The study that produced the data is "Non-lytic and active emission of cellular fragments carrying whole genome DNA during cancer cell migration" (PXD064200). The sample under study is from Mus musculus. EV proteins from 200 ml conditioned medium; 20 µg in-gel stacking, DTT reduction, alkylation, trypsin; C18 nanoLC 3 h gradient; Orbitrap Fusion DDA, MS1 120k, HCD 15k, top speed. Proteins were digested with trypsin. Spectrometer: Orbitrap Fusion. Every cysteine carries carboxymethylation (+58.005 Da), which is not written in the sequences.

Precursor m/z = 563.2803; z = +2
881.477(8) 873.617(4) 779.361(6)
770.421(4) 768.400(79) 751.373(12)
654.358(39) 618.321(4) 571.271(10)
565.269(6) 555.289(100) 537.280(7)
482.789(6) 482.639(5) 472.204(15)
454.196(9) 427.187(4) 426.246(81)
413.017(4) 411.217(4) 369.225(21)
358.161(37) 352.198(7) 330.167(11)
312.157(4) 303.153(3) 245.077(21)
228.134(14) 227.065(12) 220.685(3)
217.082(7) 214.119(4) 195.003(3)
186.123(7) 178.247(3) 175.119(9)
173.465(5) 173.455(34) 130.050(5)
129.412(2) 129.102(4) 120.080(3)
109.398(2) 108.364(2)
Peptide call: [Formyl]-SEINVEGPPR (85%) or none of these (15%)
PTMs: formylation on the N-terminus
Elemental formula: C47H76N14O18
Monoisotopic mass: 1124.5462 Da
Backbone bonds with an ion: 7 of 9
Protein: Basigin (Bsg, P18572)
Position in protein: 213-222
Ions assigned: 555.289 (y5) | 426.246 (y4) | 768.400 (y7) | 654.358 (y6) | 358.161 (b3) | 369.225 (y3) | 245.077 (b2) | 472.204 (b4) | 228.134 (IN internal) | 227.065 (b2-H2O) | 751.373 (y7-NH3) | 330.167 (a3) | 571.271 (b5) | 454.196 (b4-H2O) | 175.119 (y1) | 881.477 (y8) | 537.280 (y5-H2O) | 352.198 (y3-NH3) | 186.123 (NV-CO internal) | 217.082 (a2) | 214.119 (NV internal)